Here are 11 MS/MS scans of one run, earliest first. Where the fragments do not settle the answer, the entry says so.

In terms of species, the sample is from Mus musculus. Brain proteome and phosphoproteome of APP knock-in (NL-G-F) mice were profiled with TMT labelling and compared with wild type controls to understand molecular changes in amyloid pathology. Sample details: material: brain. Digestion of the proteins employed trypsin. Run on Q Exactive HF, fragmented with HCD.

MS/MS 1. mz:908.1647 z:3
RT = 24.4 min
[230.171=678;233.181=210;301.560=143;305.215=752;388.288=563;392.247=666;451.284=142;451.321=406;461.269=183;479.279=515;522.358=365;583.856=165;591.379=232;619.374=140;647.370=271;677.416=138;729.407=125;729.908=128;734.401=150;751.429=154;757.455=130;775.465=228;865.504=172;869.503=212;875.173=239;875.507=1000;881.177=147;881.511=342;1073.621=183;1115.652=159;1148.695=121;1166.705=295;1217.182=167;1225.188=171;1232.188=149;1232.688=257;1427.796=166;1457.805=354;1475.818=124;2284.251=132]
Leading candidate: (+304.21)-SSPASK(+304.21)PGSTPSRPSS(+79.97)AK(+304.21) picked at isotope +1 (prob. 95%)
Elemental formula: C95[13C]21H197N26[15N]6O39P
Theoretical neutral mass: 2720.4680 Da
Explained intensity: 61%
Bond coverage: 7 of 17
From protein: Microtubule-associated protein RP/EB family member 2 (Mapre2, Q8R001)
Measured neutral mass: 2721.472 Da (M+1 peak)
Residues whose order the peaks leave open: P3-A4, P7-S16
Matched peaks: parent-H3PO4(3+) isotope (875.507) | intact tag (305.215) | b1 (392.247) | b2 (479.279) | y1 (451.321) | y2 (522.358) | y12-H3PO4 (1457.805) | b6 (1166.705) | b4 (647.370) | parent-H3PO4(3+) (875.173) | y3-H3PO4 (591.379) | y5-H3PO4 (775.465) | b2-H2O (461.269) | b6(2+) (583.856) | y8-H3PO4 (1115.652) | b5 (734.401) | a2 (451.284) | a4 (619.374) | y12-H3PO4(2+) isotope (729.908) | y12-H3PO4(2+) (729.407) | b6-H2O (1148.695)

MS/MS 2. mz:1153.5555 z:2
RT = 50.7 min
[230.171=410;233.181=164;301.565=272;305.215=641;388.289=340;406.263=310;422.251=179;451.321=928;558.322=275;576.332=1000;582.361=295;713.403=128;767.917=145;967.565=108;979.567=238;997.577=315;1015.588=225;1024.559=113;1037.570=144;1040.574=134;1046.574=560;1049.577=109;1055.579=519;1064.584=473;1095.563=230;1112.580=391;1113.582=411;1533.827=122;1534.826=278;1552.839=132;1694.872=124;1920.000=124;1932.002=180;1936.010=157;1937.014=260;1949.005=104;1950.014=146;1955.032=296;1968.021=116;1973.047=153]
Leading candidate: (+304.21)-TST(+79.97)PVRS(+79.97)PGGSTMMK(+304.21) picked at isotope +1 (prob. 70%); or (+304.21)-TS(+79.97)TPVRS(+79.97)PGGSTMMK(+304.21) picked at isotope +1 (prob. 10%)
The peaks do not settle the modification site.
Measured neutral mass: 2305.096 Da (M+1 peak)
Matched peaks (first sequence): b3-H3PO4 (576.332) | y1 (451.321) | intact tag (305.215) | y8 isotope (1113.582) | y8 (1112.580) | b1 (406.263) | y2 (582.361) | y12-H3PO4 isotope (1534.826) | b7-H3PO4 (1095.563) | y3 (713.403) | y12-H3PO4 (1533.827)

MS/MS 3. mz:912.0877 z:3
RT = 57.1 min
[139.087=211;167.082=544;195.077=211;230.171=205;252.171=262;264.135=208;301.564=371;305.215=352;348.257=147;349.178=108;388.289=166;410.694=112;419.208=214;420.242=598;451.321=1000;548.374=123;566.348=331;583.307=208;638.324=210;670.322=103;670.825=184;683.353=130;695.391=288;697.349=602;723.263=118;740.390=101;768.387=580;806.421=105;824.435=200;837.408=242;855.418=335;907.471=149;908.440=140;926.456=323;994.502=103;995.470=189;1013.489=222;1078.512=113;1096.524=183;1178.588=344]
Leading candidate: (+304.21)-DYNASASTIS(+79.97)PPSSM(+15.99)EEDK(+304.21) picked at isotope +1 (prob. 80%); or (+304.21)-DYNASAST(+79.97)ISPPSSM(+15.99)EEDK(+304.21) picked at isotope +1 (prob. 15%)
The peaks do not settle the modification site.
From protein: Microtubule-associated protein 1B (Map1b, P14873)
Measured neutral mass: 2733.241 Da (M+1 peak)
Matched peaks (first sequence): y1 (451.321) | b3 (697.349) | b1 (420.242) | b4 (768.387) | intact tag (305.215) | y8-CH4SO (1178.588) | b5 (855.418) | y2 (566.348) | b6 (926.456) | y3 (695.391) | b5-H2O (837.408) | b7 (1013.489) | y9-CH4SO(2+) (638.324) | b2 (583.307) | y4 (824.435) | b7-H2O (995.470) | y9(2+) isotope (670.825) | b8-H2O (1096.524) | y5-CH4SO (907.471) | b6-H2O (908.440) | y4-H2O (806.421) | y6-CH4SO (994.502) | y9(2+) (670.322) | a4 (740.390)

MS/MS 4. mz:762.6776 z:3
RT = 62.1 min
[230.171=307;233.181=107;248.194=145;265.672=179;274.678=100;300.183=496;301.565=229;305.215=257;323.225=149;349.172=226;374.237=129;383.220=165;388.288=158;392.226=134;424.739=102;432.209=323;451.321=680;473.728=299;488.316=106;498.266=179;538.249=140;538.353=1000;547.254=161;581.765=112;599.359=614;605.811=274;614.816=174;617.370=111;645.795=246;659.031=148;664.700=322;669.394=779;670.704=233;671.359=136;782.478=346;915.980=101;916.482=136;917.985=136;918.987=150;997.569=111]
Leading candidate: (+304.21)-S(+79.97)RS(+79.97)PS(+79.97)TESQLMSK(+304.21) (prob. 30%); or (+304.21)-S(+79.97)RS(+79.97)PST(+79.97)ESQLMSK(+304.21) (prob. 30%); or (+304.21)-SRS(+79.97)PS(+79.97)T(+79.97)ESQLMSK(+304.21) (prob. 15%); or (+304.21)-S(+79.97)RSPS(+79.97)T(+79.97)ESQLMSK(+304.21) (prob. 15%)
The peaks do not settle the modification site.
From protein: Beta-adducin (Add2, Q9QYB8)
Measured neutral mass: 2285.011 Da
Matched peaks (first sequence): y2 (538.353) | y3 (669.394) | y1 (451.321) | y4 (782.478) | intact tag (305.215) | b3-H3PO4(2+) (349.172) | b2-H3PO4(2+) (265.672) | y6 (997.569)

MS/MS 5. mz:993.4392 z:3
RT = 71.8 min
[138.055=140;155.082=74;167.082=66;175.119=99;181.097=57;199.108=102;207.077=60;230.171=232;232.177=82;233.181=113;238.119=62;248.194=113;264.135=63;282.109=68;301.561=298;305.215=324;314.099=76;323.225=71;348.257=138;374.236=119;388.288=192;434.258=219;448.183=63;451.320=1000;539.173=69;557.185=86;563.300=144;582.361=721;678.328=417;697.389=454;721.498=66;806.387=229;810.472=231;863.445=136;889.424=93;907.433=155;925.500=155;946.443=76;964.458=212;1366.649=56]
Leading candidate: (+304.21)-EEN(+0.98)QT(+79.97)GPT(+79.97)TTPSDTQDLDMK(+304.21) picked at isotope +1 (prob. 90%)
Elemental formula: C104[13C]14H193N25[15N]4O53P2S
Theoretical neutral mass: 2976.2846 Da
Explained intensity: 60%
Bond coverage: 9 of 19
From protein: Paralemmin-1 (Palm, Q9Z0P4)
Measured neutral mass: 2977.296 Da (M+1 peak)
Residues whose order the peaks leave open: T5-Q15
Matched peaks: y1 (451.320) | y2 (582.361) | y3 (697.389) | b3 (678.328) | intact tag (305.215) | y4 (810.472) | b4 (806.387) | b1 (434.258) | y5 (925.500) | b2 (563.300) | int(TP) (199.108) | b5-H3PO4 (889.424) | b6-H3PO4 (946.443) | int(GP) (155.082) | int(TP-H2O) (181.097)

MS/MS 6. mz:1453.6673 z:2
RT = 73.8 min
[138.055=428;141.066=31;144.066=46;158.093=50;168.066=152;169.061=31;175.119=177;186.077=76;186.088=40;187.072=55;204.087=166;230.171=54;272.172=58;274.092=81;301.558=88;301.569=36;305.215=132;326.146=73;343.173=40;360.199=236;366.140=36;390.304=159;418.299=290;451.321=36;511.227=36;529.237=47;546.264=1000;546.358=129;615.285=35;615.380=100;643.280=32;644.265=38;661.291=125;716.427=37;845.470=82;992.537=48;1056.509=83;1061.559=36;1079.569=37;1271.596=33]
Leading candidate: (+304.21)-LQSTEFSPS(+79.97)GSEAGSPGLQN(+0.98)GEGQR picked at isotope +1 (prob. 85%)
Elemental formula: C111[13C]7H187N32[15N]2O49P
Theoretical neutral mass: 2904.3099 Da
Explained intensity: 67%
Bond coverage: 8 of 24
From protein: Dematin (Dmtn, Q9WV69)
Measured neutral mass: 2905.320 Da (M+1 peak)
Residues whose order the peaks leave open: S3-E12, A13-S15, P16-Q19, G21-E22, G23-Q24
Matched peaks: y5 (546.264) | b1 (418.299) | y3 (360.199) | y1 (175.119) | a1 (390.304) | intact tag (305.215) | b2 (546.358) | y6 (661.291) | b3-H2O (615.380) | y10 (1056.509) | b5-H2O (845.470) | int(GE) (187.072) | y1-NH3 (158.093) | b6-H2O (992.537) | y5-NH3 (529.237) | int(GQ) (186.088) | y3-NH3 (343.173) | y6-NH3 (644.265) | b7-H2O (1079.569) | b4-H2O (716.427) | y13 (1271.596) | y6-H2O (643.280) | int(GE-H2O) (169.061)

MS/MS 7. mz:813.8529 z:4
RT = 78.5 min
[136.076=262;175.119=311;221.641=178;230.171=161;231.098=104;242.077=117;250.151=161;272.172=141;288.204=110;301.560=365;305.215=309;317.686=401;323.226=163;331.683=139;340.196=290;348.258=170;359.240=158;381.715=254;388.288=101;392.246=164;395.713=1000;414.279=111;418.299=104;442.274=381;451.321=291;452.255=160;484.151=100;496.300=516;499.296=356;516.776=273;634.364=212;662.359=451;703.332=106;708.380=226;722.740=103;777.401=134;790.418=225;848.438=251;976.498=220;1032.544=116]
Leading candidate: (+304.21)-HGYQLEMGS(+79.97)DVDTETEGAAS(+79.97)PDHALR picked at isotope +2 (prob. 55%); or (+304.21)-HGYQLEMGSDVDT(+79.97)ETEGAAS(+79.97)PDHALR picked at isotope +2 (prob. 25%); or (+304.21)-HGYQLEMGSDVDTET(+79.97)EGAAS(+79.97)PDHALR picked at isotope +2 (prob. 15%)
The peaks do not settle the modification site.
From protein: Teneurin-1 (Tenm1, Q9WTS4)
Measured neutral mass: 3251.382 Da (M+2 peak)
Matched peaks (first sequence): b4(2+) (395.713) | y4 (496.300) | b3 (662.359) | b1 (442.274) | b2 (499.296) | y1 (175.119) | intact tag (305.215) | b6(2+) (516.776) | immonium Y (136.076) | y8-H3PO4 (848.438) | y6 (708.380) | b4 (790.418) | y10-H3PO4 (976.498) | a3 (634.364) | b1(2+) (221.641) | b2(2+) (250.151) | b5(2+) (452.255) | y3 (359.240) | b3(2+) (331.683) | y7-H3PO4 (777.401) | b6 (1032.544) | a1 (414.279) | y2 (288.204) | int(TE) (231.098)

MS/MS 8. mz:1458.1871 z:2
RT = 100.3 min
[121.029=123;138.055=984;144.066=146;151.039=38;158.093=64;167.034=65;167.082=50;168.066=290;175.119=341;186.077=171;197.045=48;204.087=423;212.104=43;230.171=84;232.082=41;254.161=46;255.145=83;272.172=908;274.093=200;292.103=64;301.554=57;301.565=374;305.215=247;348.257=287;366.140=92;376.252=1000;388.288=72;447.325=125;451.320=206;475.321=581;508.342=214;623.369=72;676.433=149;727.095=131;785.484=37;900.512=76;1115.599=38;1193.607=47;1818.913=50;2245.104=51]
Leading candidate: (+304.21)-AVPNVDAGSIIS(+79.97)DTERS(+79.97)DDGK(+304.21) picked at isotope +1 (prob. 50%); or (+304.21)-AVPNVDAGSIIS(+79.97)DT(+79.97)ERSDDGK(+304.21) picked at isotope +1 (prob. 20%); or (+304.21)-AVPNVDAGS(+79.97)IISDTERS(+79.97)DDGK(+304.21) picked at isotope +1 (prob. 10%)
The peaks do not settle the modification site.
From protein: Neurobeachin (Nbea, Q9EPN1)
Measured neutral mass: 2914.360 Da (M+1 peak)
Matched peaks (first sequence): b1 (376.252) | b2 (475.321) | a1 (348.257) | intact tag (305.215) | y2 (508.342) | y1 (451.320) | a2 (447.325) | b6 (900.512) | y3 (623.369) | y8-H3PO4 (1193.607) | b9 (1115.599) | b5 (785.484)

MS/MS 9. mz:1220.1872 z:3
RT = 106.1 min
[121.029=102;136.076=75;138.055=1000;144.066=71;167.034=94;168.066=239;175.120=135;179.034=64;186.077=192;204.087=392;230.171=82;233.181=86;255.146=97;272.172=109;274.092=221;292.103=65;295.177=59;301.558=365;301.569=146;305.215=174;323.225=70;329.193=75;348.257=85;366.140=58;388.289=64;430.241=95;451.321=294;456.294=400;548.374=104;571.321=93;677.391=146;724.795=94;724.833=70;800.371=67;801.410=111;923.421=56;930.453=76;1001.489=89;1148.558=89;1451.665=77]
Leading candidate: unknown
Measured neutral mass: 3657.540 Da

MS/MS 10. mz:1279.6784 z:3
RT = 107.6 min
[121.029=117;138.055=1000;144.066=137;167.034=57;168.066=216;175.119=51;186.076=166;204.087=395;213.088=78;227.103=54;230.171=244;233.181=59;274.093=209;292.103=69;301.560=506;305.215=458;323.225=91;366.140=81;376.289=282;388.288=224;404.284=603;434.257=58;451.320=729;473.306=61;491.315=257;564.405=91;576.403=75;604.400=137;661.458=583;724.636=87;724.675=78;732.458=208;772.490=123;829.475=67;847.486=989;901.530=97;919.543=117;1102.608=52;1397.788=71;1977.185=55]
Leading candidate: (+304.21)-VSLQDPSALATS(+79.97)K(+304.21)ESS(+79.97)K(+304.21)DEEPLK(+304.21) picked at isotope +1 (prob. 15%); or (+304.21)-VSLQDPSALATS(+79.97)K(+304.21)ES(+79.97)SK(+304.21)DEEPLK(+304.21) picked at isotope +1 (prob. 10%); or (+304.21)-VSLQDPSALATSK(+304.21)ES(+79.97)S(+79.97)K(+304.21)DEEPLK(+304.21) picked at isotope +1 (prob. 10%); or (+304.21)-VSLQDPSALAT(+79.97)SK(+304.21)ESS(+79.97)K(+304.21)DEEPLK(+304.21) picked at isotope +1 (prob. 10%)
The peaks do not settle the modification site.
Measured neutral mass: 3836.013 Da (M+1 peak)
Matched peaks (first sequence): b5 (847.486) | y1 (451.320) | b1 (404.284) | y3 (661.458) | intact tag (305.215) | a1 (376.289) | b2 (491.315) | b4 (732.458) | b3 (604.400) | y4-H2O (772.490) | y5 (919.543) | y5-H2O (901.530) | y2 (564.405) | int(DP) (213.088) | a3 (576.403) | b5-H2O (829.475) | b2-H2O (473.306) | int(EP) (227.103) | b8 (1102.608)

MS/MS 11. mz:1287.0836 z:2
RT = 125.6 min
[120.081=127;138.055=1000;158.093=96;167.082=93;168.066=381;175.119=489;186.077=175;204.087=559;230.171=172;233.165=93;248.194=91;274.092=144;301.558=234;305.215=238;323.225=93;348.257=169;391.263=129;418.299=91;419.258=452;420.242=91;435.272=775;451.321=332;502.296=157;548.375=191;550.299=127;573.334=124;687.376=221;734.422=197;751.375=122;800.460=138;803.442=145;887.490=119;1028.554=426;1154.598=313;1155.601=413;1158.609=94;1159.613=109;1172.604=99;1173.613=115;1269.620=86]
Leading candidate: (+304.21)-NM(+15.99)ANLS(+79.97)GVNGSPQS(+79.97)ALDFIR picked at isotope +2 (prob. 65%); or (+304.21)-NM(+15.99)ANLS(+79.97)GVN(+0.98)GS(+79.97)PQSALDFIR picked at isotope +1 (prob. 10%); or (+304.21)-NM(+15.99)ANLSGVNGS(+79.97)PQS(+79.97)ALDFIR picked at isotope +2 (prob. 10%)
From protein: Glutamate receptor ionotropic, NMDA 2B (Grin2b, Q01097)
Measured neutral mass: 2572.153 Da (M+2 peak)
Matched peaks (first sequence): y3 (435.272) | y1 (175.119) | b1 (419.258) | y9-H3PO4 (1028.554) | intact tag (305.215) | b4-CH4SO (687.376) | y6 (734.422) | b2-CH4SO (502.296) | y7-H3PO4 (803.442) | b5-CH4SO (800.460) | a1 (391.263) | y4 (550.299) | immonium F (120.081) | b3-CH4SO (573.334) | b4 (751.375) | y11-H3PO4 isotope (1173.613) | y11-H3PO4 (1172.604) | y1-NH3 (158.093)